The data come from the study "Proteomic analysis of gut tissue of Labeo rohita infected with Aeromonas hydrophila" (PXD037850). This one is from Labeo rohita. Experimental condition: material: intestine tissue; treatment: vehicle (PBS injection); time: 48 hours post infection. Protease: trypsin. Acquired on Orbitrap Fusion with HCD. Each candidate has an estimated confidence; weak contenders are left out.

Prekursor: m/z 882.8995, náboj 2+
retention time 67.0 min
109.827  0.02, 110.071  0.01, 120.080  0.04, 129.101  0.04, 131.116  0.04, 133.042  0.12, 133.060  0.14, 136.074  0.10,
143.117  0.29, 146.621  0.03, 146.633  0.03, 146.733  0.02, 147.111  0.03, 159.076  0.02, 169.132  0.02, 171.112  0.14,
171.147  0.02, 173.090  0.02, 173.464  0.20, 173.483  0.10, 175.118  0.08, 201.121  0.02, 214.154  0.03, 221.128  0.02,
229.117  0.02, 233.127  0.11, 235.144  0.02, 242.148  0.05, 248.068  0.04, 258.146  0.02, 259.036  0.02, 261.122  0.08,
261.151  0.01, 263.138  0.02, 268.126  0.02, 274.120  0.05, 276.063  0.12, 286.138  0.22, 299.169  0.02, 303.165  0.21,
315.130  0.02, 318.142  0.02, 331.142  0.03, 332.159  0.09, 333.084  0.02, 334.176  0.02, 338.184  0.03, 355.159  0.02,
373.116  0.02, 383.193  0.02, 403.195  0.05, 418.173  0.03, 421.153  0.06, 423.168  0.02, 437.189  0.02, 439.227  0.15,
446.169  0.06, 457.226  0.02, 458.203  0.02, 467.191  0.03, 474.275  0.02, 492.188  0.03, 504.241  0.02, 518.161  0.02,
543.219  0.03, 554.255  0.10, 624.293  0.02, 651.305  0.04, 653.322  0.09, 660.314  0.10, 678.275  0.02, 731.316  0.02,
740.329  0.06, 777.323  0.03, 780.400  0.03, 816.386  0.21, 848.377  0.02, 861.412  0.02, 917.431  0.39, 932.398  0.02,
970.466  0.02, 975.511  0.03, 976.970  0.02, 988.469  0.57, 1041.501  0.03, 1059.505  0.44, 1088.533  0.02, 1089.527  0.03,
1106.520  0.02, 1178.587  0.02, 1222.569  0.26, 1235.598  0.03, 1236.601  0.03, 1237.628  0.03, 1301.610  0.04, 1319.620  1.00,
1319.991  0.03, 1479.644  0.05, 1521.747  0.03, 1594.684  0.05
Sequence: GIDC[+57.0215]PYAATYVDTYR
Confidence in the match: very high
Alternative assignments: n/a
Precursor mass error: +1.1 ppm; Taxon: Labeo rohita; Order taken from the database: G1-I2
Fragment annotation: 175.118 is y1, 338.184 is y2, 439.227 is y3, 554.255 is y4, 653.322 is y5, 816.386 is y6, 917.431 is y7, 988.469 is y8, 1059.505 is y9, 1222.569 is y10, 1319.620 is y11, 660.314 is y11^2, 1479.644 is y12, 740.329 is y12^2, 1594.684 is y13, 171.112 is b2, 286.138 is b3, 446.169 is b4, 543.219 is b5, 777.323 is b7, 970.466 is y8-H2O, 1041.501 is y9-H2O, 1301.610 is y11-H2O, 651.305 is y11-H2O^2, 268.126 is b3-H2O, 143.117 is a2, 258.146 is a3, 418.173 is a4, 173.090 is internal AT, 201.121 is internal ID-CO, 229.117 is internal ID, 233.127 is internal PY-CO, 235.144 is internal YV-CO, 248.068 is internal DC[+57.0215]-CO, 261.122 is internal PY, 263.138 is internal YV, 276.063 is internal DC[+57.0215], 332.159 is internal PYA, 373.116 is internal DC[+57.0215]P, 403.195 is internal PYAA, 421.153 is internal C[+57.0215]PY, 492.188 is internal C[+57.0215]PYA, 504.241 is internal PYAAT, 133.042 is imm. C(cam), 136.074 is imm. Y